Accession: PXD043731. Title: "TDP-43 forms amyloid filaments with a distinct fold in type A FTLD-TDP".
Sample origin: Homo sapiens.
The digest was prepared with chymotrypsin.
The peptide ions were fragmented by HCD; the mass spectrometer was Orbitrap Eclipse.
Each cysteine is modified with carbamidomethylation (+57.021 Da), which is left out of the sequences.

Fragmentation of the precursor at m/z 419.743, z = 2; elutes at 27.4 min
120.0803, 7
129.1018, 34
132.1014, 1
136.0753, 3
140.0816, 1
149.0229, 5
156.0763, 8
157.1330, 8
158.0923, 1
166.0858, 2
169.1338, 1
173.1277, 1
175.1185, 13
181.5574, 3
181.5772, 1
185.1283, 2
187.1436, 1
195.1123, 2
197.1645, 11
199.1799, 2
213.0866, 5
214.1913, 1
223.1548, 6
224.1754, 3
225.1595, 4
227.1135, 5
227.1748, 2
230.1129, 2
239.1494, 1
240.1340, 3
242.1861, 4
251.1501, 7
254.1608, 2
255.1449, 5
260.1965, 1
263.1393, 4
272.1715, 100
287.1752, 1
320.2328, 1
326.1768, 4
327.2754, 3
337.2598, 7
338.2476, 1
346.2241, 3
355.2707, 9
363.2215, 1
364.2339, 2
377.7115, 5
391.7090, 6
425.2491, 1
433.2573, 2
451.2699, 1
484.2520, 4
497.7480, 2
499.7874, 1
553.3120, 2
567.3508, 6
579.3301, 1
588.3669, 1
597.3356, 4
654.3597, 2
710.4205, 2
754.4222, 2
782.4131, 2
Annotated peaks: 156.0763 is y1 +H, 227.1135 is y2 +A, 326.1768 is y3 +V, 425.2491 is y4 +V, 553.3120 is y6 +GA, 654.3597 is y7 +T, 185.1283 is b2 +AL, 157.1330 is a2
Leading candidate: ALTGAVVAH - probable, 85%
PTMs: none | Elemental formula: C37H63N11O11 | Calculated monoisotopic mass: 837.4709 Da | Cleavages seen: 6 of 8 | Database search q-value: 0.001 | Specificity: one end was not made by the enzyme | Order not fixed by the main ion series: A1-L2, G4-A5